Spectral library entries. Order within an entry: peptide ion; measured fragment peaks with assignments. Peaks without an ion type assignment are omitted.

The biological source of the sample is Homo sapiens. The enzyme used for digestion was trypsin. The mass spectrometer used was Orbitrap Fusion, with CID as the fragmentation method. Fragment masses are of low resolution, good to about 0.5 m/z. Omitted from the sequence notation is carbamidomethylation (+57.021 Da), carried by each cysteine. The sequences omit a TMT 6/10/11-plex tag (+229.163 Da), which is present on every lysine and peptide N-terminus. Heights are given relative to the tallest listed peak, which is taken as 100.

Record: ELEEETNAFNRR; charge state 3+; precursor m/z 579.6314
359.26 / 11.6% [b1+]
389.25 / 7.7% [y6++]
428.24 / 14.2% [y3-NH3+]
439.90 / 100.0% [y7++]
472.11 / 28.4% [b2+]
504.45 / 76.8% [y8++]
568.76 / 72.0% [y9++]
646.32 / 23.5% [y5-NH3+]
690.05 / 36.1% [y11++]
730.29 / 58.1% [b4+]
731.31 / 12.7% [b4+ M+1]
760.27 / 15.4% [y6-NH3+]
782.24 / 76.9% [b11++]
859.21 / 52.3% [b5+]
860.27 / 9.8% [b5+ M+1]
How sure: very strong

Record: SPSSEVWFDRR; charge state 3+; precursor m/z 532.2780
166.12 / 93.4% [y2++]
175.08 / 16.4% [y1+]
313.19 / 5.8% [y2-H2O+]
314.20 / 5.9% [y2-NH3+]
317.25 / 12.7% [b1+]
331.25 / 15.0% [y2+]
390.34 / 18.8% [y5++]
428.30 / 5.5% [y3-H2O+]
429.18 / 7.2% [y3-NH3+]
439.94 / 100.0% [y6++]
501.58 / 15.7% [b7++]
526.27 / 31.3% [precursor-H2O+++]
570.31 / 6.2% [b4-H2O+]
576.25 / 23.8% [y4-NH3+]
593.23 / 5.3% [y4+]
639.70 / 12.9% [y10++]
699.23 / 6.3% [b5-H2O+]
711.10 / 62.6% [b10++]
717.28 / 72.5% [b5+]
718.40 / 20.5% [b5+ M+1]
762.27 / 21.8% [y5-NH3+]
763.33 / 8.7% [y5-NH3+ M+1]
816.32 / 37.9% [b6+]
817.26 / 6.6% [b6+ M+1]
1264.29 / 65.1% [b9+]
1265.35 / 40.5% [b9+ M+1]
How sure: very strong

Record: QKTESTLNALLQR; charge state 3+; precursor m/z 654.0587
473.62 / 49.2% [b4++]
529.29 / 7.3% [y4+]
600.39 / 8.5% [y5+]
624.24 / 24.2% [b7++]
648.46 / 19.6% [precursor-H2O+++]
681.11 / 45.8% [b8++]
714.41 / 21.7% [y6+]
715.31 / 7.3% [y6+ M+1]
716.73 / 100.0% [b9++]
773.21 / 58.2% [b10++]
802.23 / 25.6% [y12++]
820.62 / 22.2% [b11-H2O++]
How sure: very strong